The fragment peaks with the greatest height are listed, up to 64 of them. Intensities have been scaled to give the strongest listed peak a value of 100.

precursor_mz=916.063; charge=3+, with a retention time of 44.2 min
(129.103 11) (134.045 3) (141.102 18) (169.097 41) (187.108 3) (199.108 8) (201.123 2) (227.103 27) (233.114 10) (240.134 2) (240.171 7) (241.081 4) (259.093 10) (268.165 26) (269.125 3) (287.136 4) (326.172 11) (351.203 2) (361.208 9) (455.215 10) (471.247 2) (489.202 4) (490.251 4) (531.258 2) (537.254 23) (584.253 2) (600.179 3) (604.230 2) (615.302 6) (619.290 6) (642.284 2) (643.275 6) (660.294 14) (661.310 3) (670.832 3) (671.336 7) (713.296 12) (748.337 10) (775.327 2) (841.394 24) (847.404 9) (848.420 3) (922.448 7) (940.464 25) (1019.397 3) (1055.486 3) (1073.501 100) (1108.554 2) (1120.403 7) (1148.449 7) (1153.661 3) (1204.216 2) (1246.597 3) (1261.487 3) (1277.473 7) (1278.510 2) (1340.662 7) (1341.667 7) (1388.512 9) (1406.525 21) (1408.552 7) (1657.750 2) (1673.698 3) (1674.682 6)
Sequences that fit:
1. ATNPFEDDEEEEPAVPEVEEEKVD (prob. 99%)
Mods: none | Chemical formula: C116H172N26O51 | Calculated monoisotopic mass: 2745.1665 Da | From protein: Exocyst complex component 8 (EXOC8, Q8IYI6) | Position in protein: 308-331 | Protein's organism: Homo sapiens | Stretches of unproven order: A1-N3, P4-F5, D8-E9, P13-V15, P16-E17
Fragment ions:
(129.103 11) [unknown] (134.045 3) [y1] (141.102 18) [internal PA-CO] (169.097 41) [internal PA] (187.108 3) [unknown] (199.108 8) [internal EP-CO] (201.123 2) [unknown] (227.103 27) [internal EP] (233.114 10) [y2] (240.134 2) [unknown] (240.171 7) [unknown] (241.081 4) [internal EE-H2O] (259.093 10) [internal EE] (268.165 26) [internal PAV] (269.125 3) [b3-H2O] (287.136 4) [b3] (326.172 11) [internal VPE] (351.203 2) [unknown] (361.208 9) [y3] (455.215 10) [internal PEVE] (471.247 2) [unknown] (489.202 4) [internal PFED] (490.251 4) [y4] (531.258 2) [b5] (537.254 23) [y9++] (584.253 2) [internal PEVEE] (600.179 3) [unknown] (604.230 2) [unknown] (615.302 6) [unknown] (619.290 6) [y5] (642.284 2) [b6-H2O] (643.275 6) [b6-NH3] (660.294 14) [b6] (661.310 3) [unknown] (670.832 3) [y12++] (671.336 7) [unknown] (713.296 12) [internal PEVEEE] (748.337 10) [y6] (775.327 2) [b7] (841.394 24) [unknown] (847.404 9) [y7] (848.420 3) [unknown] (922.448 7) [unknown] (940.464 25) [unknown] (1019.397 3) [b9] (1055.486 3) [y9-H2O] (1073.501 100) [y9] (1108.554 2) [unknown] (1120.403 7) [unknown] (1148.449 7) [b10] (1153.661 3) [unknown] (1204.216 2) [unknown] (1246.597 3) [unknown] (1261.487 3) [unknown] (1277.473 7) [b11] (1278.510 2) [unknown] (1340.662 7) [y12] (1341.667 7) [y12 isotope] (1388.512 9) [b12-H2O] (1406.525 21) [b12] (1408.552 7) [unknown] (1657.750 2) [unknown] (1673.698 3) [b15] (1674.682 6) [unknown]

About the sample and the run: The sample derives from Homo sapiens. Fragmentation: HCD.